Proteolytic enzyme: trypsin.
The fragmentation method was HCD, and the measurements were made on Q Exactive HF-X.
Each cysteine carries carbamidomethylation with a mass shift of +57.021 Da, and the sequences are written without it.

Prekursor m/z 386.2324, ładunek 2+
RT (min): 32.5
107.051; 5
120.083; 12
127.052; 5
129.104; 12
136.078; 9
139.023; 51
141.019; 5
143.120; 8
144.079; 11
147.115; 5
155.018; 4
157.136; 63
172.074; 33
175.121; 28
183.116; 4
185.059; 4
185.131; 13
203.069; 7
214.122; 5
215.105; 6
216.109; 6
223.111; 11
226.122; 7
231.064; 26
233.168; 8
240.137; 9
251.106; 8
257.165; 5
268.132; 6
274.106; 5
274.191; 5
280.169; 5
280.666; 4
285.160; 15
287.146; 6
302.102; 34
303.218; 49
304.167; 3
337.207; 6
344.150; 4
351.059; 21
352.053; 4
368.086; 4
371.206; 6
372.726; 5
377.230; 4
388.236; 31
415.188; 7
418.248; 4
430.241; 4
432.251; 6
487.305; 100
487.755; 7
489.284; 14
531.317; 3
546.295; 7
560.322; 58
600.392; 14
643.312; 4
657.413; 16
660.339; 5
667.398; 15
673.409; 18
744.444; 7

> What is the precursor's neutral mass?
770.450 Da, which is the difference m/z − 1.00728 multiplied by 2.

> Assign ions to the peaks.
144.08: a2
172.07: b2
175.12: y1
257.17: a3
268.13: b3-NH3
274.19: y2
285.16: b3
371.21: y3-NH3
377.23: prec-H2O++
388.24: y3
487.31: y4
600.39: y5
657.41: y6

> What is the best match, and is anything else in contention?
NGIVNVR (99%)
Another precursor seems to contribute: ALDDAIAADKR (3+, m/z 386.88): b2 185.13, y2 303.22, b4 415.19, y3 418.25, y4 489.28, y5 560.32, y6 673.41, y7 744.44